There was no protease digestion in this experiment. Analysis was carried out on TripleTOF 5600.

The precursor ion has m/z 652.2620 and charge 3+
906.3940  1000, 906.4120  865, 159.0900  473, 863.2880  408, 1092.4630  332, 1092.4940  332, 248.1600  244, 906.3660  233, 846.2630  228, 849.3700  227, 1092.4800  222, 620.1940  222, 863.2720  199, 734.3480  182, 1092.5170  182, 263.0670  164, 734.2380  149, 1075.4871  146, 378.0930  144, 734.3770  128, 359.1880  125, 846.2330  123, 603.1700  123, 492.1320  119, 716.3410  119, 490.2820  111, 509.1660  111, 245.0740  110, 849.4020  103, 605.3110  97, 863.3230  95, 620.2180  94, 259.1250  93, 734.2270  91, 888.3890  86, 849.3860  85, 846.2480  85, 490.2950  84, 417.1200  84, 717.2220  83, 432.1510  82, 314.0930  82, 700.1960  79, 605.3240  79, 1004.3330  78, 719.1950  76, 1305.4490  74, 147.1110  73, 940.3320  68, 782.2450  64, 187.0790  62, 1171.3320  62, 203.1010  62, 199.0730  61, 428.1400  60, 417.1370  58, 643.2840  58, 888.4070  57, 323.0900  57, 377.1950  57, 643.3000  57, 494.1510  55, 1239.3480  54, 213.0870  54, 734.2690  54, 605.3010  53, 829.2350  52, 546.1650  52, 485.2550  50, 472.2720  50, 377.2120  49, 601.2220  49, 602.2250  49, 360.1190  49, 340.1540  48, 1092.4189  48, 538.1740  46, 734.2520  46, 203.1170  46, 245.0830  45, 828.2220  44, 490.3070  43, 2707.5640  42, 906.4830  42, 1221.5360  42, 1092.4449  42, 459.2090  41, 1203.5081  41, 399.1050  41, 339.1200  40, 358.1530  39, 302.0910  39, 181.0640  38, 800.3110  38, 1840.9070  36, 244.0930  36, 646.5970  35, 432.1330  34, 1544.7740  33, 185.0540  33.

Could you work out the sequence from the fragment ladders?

Charge 3+ and m/z 652.2620 put the neutral mass of the precursor at 1953.764 Da.

y fragments, read from the C-terminus, starting with one water and one proton (19.018):
y1 147.1110: +128.0932 = K
y2 248.1600: +101.0490 = T
y3 377.1950: +129.0350 = E
y4 490.2820: +113.0870 = L/I
y5 605.3110: +115.0290 = D
y6 734.3480: +129.0370 = E
y7 849.3860: +115.0380 = D
y8 906.4120: +57.0260 = G
y9 1092.4800: +186.0680 = W
y10 1221.5360: +129.0560 = E
Step from the last y ion to MH+: 733.24 = residues not identified by this step

The b-ion series, read from the N-terminus, with a start of 1.007 (one proton):
b2 263.0670: +262.0597 = a gap that may be D + M(+15.99) (this step gives no order)
b3 378.0930: +115.0260 = D
b4 492.1320: +114.0390 = N
b5 620.1940: +128.0620 = Q
b6 734.2380: +114.0440 = N
b7 863.2880: +129.0500 = E

Sequence with mass gaps: [262.0597 Da]DNQNEWGDEDLETK. L is written for L/I.

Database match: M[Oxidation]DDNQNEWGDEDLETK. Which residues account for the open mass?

262.0597 Da is M[Oxidation]D, whose residues add up to 262.062.
Its calculated mass is 1953.753 Da, and the precursor gives 1953.764.

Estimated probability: 99%
Interpreted peaks:
  147.11 y1
  159.09 immonium W
  248.16 y2
  263.07 b2
  359.19 y3-H2O
  377.20 y3
  378.09 b3
  417.12 internal-GDED
  428.14 b4-CH4SO
  459.21 internal-DLET
  472.27 y4-H2O
  490.28 y4
  492.13 b4
  603.17 b5-NH3
  605.31 y5
  620.19 b5
  716.34 y6-H2O
  717.22 b6-NH3
  734.24 b6
  734.35 y6
  846.26 b7-NH3
  849.39 y7
  863.29 b7
  888.39 y8-H2O
  906.41 y8
  1092.48 y9
  1203.51 y10-H2O
  1221.54 y10